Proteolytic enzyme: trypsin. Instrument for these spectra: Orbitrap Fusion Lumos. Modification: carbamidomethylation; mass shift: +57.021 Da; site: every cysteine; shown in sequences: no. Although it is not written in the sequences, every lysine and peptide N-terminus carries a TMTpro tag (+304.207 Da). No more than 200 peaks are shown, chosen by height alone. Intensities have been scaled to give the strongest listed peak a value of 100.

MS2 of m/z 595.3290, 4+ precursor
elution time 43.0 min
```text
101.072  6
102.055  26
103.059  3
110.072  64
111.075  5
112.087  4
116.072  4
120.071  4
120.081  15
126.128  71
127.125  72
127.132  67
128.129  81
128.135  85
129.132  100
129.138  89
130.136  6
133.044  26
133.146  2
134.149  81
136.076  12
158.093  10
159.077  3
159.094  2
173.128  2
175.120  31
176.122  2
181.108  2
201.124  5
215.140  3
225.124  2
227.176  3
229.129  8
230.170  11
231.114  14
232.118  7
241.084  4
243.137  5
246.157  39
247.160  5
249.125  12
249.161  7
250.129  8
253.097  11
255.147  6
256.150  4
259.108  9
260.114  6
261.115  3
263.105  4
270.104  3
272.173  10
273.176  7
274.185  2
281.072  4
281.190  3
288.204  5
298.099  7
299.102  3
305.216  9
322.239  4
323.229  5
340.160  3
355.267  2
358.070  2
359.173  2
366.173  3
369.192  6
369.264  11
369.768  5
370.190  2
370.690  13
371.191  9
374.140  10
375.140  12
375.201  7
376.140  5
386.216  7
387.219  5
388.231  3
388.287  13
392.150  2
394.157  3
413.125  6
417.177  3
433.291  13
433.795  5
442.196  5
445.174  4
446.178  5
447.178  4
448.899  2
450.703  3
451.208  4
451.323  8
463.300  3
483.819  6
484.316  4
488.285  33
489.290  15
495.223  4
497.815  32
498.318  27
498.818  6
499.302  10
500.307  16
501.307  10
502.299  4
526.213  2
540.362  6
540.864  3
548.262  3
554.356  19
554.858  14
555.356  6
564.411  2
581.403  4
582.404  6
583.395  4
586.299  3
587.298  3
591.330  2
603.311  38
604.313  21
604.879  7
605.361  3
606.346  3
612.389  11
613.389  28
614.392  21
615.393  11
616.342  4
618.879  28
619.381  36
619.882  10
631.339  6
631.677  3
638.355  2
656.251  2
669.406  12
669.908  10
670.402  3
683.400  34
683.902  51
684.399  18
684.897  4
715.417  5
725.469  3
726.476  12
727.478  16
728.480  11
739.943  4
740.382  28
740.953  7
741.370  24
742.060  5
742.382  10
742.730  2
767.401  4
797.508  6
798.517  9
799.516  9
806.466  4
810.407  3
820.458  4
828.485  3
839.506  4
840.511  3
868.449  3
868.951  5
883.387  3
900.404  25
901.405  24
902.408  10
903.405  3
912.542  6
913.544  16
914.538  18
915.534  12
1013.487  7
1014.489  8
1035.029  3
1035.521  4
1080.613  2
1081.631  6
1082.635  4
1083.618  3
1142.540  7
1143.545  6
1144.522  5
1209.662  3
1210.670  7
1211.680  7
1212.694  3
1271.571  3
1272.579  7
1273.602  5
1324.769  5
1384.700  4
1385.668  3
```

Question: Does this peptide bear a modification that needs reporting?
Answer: Negative.

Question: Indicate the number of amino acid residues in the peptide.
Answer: The peptide has 14 residues.

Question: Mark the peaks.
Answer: reporter ion = 129.13, reporter ion = 129.14, reporter ion = 128.14, reporter ion = 134.15, reporter ion = 128.13, reporter ion = 127.13, reporter ion = 126.13, reporter ion = 127.13, H immonium = 110.07, b6++ 13C = 683.90, y2+ = 246.16, y5+ = 603.31, b5++ 13C = 619.38, b6++ = 683.40, y4+ = 488.29, b3++ = 497.82, y1+ = 175.12, b5++ = 618.88, b3++ 13C = 498.32, C(cam) immonium = 133.04, E immonium = 102.06, y7+ = 900.40, y7+ 13C = 901.41, y5+ 13C = 604.31, b4++ = 554.36, b6++ 13C2 = 684.40, y4+ 13C = 489.29, b4++ 13C = 554.86, b2++ = 433.29, y6++ = 370.69, b1++ = 369.26, b5++ 13C2 = 619.88, y7+ 13C2 = 902.41, y1-NH3+ = 158.09, intact tag = 305.22, internal QEL = 371.19, y8+ 13C = 1014.49, y2-NH3+ = 229.13, y3+ = 375.20, y8+ = 1013.49, y9+ = 1142.54, reporter ion = 130.14, y9+ 13C = 1143.55, Q immonium = 101.07, b4++ 13C2 = 555.36, b3++ 13C2 = 498.82, internal CHD = 413.13, H immonium 13C = 111.08, y2+ 13C = 247.16, b2++ 13C = 433.80, b1++ 13C = 369.77, y7-NH3++ = 442.20, b7++ = 739.94, b6++ 13C3 = 684.90, R-NH3 immonium = 112.09, internal HDLE = 495.22, y7++ = 450.70, y10+ = 1271.57, y7+ 13C3 = 903.41, E immonium 13C = 103.06, y1+ 13C = 176.12, reporter ion = 133.15, internal ICHD = 526.21

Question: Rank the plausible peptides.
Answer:
#1 KQELEEICHDLEAR, 90%

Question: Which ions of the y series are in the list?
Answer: y1, y2, y3, y4, y5, y6, y7, y8, y9 and y10.

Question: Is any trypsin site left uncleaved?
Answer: 1, namely after K1.